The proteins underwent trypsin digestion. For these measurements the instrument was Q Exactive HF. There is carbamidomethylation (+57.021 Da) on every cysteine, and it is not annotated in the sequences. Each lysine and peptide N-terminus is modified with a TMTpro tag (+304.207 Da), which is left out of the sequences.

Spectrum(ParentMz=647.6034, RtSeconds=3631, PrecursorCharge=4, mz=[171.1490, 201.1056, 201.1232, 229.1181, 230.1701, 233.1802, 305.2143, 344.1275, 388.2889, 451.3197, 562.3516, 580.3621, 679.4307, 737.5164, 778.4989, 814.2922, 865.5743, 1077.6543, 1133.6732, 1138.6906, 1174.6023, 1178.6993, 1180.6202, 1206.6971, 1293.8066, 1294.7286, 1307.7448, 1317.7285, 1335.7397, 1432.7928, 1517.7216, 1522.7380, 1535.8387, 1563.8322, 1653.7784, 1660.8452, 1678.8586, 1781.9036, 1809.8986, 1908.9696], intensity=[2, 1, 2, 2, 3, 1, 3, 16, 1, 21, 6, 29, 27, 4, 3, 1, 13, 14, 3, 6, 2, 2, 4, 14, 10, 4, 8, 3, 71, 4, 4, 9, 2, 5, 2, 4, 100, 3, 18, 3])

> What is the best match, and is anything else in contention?
KQPDEEPMDMVVEK
Est. probability: 99%

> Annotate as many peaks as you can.
m/z 201.1232: int VE-28
m/z 229.1181: int VE
m/z 305.2143: whole tag
m/z 344.1275: int PMD
m/z 451.3197: y1
m/z 562.3516: y2-18
m/z 580.3621: y2
m/z 679.4307: y3
m/z 737.5164: b1
m/z 778.4989: y4
m/z 865.5743: b2
m/z 1077.6543: b4
m/z 1178.6993: a5
m/z 1206.6971: b5
m/z 1307.7448: a6
m/z 1317.7285: b6-18
m/z 1335.7397: b6
m/z 1432.7928: b7
m/z 1535.8387: a8
m/z 1563.8322: b8
m/z 1660.8452: b9-18
m/z 1678.8586: b9
m/z 1781.9036: a10
m/z 1809.8986: b10
m/z 1908.9696: b11

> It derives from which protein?
Protein O-GlcNAcase (Oga, Q8VIJ5), residues 458 to 471 (not unique: other genes encoding it, 1).

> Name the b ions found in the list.
b1, b2, b4, b5, b6, b7, b8, b9, b10 and b11.